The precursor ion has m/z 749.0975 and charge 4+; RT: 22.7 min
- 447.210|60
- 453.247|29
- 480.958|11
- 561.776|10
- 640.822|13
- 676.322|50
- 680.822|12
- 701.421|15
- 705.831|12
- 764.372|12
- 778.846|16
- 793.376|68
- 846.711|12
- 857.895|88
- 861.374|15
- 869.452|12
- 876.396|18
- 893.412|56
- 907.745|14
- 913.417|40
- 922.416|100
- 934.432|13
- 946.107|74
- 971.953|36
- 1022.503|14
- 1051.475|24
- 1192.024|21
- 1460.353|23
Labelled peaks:
* 453.25 = y(4)
* 1022.50 = y(8)
* 676.32 = y(11)^2+
* 793.38 = y(13)^2+
* 857.90 = y(14)^2+
* 922.42 = y(15)^2+
* 971.95 = y(16)^2+
* 846.71 = y(21)^3+
* 913.42 = y(23)^3+
* 1051.48 = b(10)
* 1192.02 = y(20)-H2O^2+
Top candidate: SAPLSHNSQEVEESFAEEEFRHPTVH
Estimated confidence: good, 90%
Calculated mass: 2992.3587 Da
Explained intensity: 56%
Bonds covered: 9 of 25
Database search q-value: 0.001
Measured neutral mass: 2992.361 Da
Termini: one end was not made by the enzyme
Order taken from the database: S1-P3, L4-S5, H6-E10, S14-F15, A16-E18, E19-H22, P23-H26

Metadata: The sample material stems from Arabidopsis thaliana. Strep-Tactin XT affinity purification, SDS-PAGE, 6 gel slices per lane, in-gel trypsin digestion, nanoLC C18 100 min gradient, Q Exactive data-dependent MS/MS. Conditions of this sample: material: rosette leaf, StrepTactin affinity eluate. Proteins were proteolysed with trypsin. The instrument in this experiment was Q Exactive.